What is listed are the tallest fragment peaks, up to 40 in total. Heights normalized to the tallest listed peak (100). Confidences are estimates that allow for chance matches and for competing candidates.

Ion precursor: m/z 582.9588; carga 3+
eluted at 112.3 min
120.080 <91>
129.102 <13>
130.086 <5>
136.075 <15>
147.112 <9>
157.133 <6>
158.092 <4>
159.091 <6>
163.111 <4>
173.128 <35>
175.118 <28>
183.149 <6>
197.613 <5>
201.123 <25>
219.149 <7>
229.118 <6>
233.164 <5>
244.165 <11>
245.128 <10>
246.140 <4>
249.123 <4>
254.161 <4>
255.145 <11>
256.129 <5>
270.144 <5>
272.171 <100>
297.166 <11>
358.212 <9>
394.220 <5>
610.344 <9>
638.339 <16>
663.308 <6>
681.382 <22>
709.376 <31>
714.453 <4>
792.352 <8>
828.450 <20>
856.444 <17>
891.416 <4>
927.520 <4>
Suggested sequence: [+26.0157]-RGGPPFAFVEFEDPR
Match probability: 0.85
Other candidates: something unlisted [0.15]
Modifications: an acetaldehyde adduct on the N-terminus
Theoretical neutral mass: 1745.8526 Da
Bond coverage: 10 of 14
Observed mass: 1745.855 Da
Residues the ladder does not order: R1-G3, F11-D13
Ion assignments:
y2	272.171
imm(F)	120.080
b7	709.376
y1	175.118
int. VE-CO	201.123
a7	681.382
a8	828.450
b8	856.444
b6	638.339
y2-NH3	255.145
b3	297.166
int. PF	245.128
a6	610.344
y6	792.352
int. VE	229.118
y5	663.308
b4	394.220
b4++	197.613
y1-NH3	158.092
y2-H2O	254.161
b5++	246.140
y7	891.416

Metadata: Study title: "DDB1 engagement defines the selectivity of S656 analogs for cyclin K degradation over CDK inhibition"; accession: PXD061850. The origin of the sample is Homo sapiens. The study characterises S656, a molecular glue degrader that drives CRL4-dependent degradation of cyclin K, found in a phenotypic screen of primary acute myeloid leukemia specimens. Whole-proteome mass spectrometry compared OCI-AML5 cells treated for 5 hours with 8 µM S656 or DMSO vehicle in biological triplicate. Digestion protease: trypsin. Recorded with HCD fragmentation (instrument: Q Exactive HF).